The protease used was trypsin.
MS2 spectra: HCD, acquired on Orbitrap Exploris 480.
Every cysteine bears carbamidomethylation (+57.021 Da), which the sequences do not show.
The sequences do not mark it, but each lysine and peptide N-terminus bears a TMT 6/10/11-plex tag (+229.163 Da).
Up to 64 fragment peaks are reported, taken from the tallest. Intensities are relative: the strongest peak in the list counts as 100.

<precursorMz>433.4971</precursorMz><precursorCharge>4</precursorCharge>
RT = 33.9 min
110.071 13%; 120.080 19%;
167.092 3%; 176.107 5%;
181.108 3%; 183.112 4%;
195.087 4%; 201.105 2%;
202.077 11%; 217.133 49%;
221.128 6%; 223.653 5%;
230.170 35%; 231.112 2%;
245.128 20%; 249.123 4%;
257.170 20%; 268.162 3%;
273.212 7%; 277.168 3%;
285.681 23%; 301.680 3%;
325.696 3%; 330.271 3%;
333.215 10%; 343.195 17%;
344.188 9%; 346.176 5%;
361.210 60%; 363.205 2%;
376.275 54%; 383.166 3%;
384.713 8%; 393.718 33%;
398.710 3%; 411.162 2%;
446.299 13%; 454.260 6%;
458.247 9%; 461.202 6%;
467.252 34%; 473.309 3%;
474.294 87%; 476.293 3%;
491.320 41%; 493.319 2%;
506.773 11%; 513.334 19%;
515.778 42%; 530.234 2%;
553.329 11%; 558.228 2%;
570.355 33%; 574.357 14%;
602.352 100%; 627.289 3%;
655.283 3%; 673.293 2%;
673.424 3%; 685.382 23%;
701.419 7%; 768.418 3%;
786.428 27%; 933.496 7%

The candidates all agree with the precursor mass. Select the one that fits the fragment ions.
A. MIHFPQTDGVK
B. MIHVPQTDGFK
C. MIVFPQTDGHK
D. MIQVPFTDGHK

It is D, MIQVPFTDGHK.

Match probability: 0.99
Ion assignments: b3 at 602.352, b2 at 474.294, b1 at 361.210, y1 at 376.275, int. PF-CO at 217.133, y7++ at 515.778, whole tag at 230.170, y6++ at 467.252, y3 at 570.355, y5++ at 393.718, y5 at 786.428, y4 at 685.382, y3++ at 285.681, int. PF at 245.128, y2++ at 257.170, y2 at 513.334, imm F at 120.080, y4++ at 343.195, a3 at 574.357, imm H at 110.071, a2 at 446.299, y7-H2O++ at 506.773, y3-NH3 at 553.329, a1 at 333.215, y7+++ at 344.188, y6-H2O++ at 458.247, y5-H2O++ at 384.713, b4 at 701.419, y6 at 933.496, int. PFTD at 461.202, int. FT-CO at 221.128, int. PFT at 346.176, int. FT at 249.123, int. GH at 195.087, y3-NH3++ at 277.168, int. PFTDGH at 655.283, int. GH-CO at 167.092, a4 at 673.424, y5-H2O at 768.418, int. TDGH at 411.162, int. FT-H2O at 231.112